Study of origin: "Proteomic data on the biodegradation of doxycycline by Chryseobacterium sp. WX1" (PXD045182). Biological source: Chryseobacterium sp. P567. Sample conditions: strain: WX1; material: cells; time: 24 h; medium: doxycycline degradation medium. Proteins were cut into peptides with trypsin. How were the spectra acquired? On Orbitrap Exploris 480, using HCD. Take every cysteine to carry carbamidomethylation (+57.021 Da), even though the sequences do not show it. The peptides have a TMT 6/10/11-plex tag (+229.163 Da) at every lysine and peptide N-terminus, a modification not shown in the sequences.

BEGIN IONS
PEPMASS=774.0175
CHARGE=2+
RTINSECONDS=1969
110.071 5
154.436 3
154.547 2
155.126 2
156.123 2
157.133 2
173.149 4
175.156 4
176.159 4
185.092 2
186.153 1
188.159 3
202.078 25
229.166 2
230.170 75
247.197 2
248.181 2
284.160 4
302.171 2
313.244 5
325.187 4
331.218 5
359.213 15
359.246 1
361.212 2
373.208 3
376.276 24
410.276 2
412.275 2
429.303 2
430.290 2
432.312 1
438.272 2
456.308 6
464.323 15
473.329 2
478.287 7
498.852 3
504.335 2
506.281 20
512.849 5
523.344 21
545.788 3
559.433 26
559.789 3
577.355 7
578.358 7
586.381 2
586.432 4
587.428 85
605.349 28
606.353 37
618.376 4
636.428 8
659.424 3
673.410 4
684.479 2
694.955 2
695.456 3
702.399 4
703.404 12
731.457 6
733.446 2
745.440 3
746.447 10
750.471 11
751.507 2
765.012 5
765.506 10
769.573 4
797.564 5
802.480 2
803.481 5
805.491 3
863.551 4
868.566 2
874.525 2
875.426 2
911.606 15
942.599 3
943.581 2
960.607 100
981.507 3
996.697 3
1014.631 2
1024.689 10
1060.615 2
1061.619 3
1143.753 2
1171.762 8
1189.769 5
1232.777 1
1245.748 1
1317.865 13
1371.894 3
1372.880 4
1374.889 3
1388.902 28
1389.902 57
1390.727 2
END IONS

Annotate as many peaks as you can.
{"230.170": "cleaved tag", "325.187": "int(PLN)", "359.246": "y1-17", "376.276": "y1", "438.272": "int(PLNI)", "456.308": "b4^2", "504.335": "b5-17^2", "512.849": "b5^2", "523.344": "y2", "559.433": "a1", "586.381": "b6^2", "587.428": "b1", "636.428": "y3", "684.479": "b2", "733.446": "y4-17", "750.471": "y4", "765.012": "parent-18^2", "765.506": "parent-17^2", "769.573": "a3", "797.564": "b3", "863.551": "y5", "911.606": "b4", "943.581": "y6-17", "960.607": "y6", "996.697": "a5", "1024.689": "b5", "1171.762": "b6"}

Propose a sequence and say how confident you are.
KPLNIFK [very strong, 98%]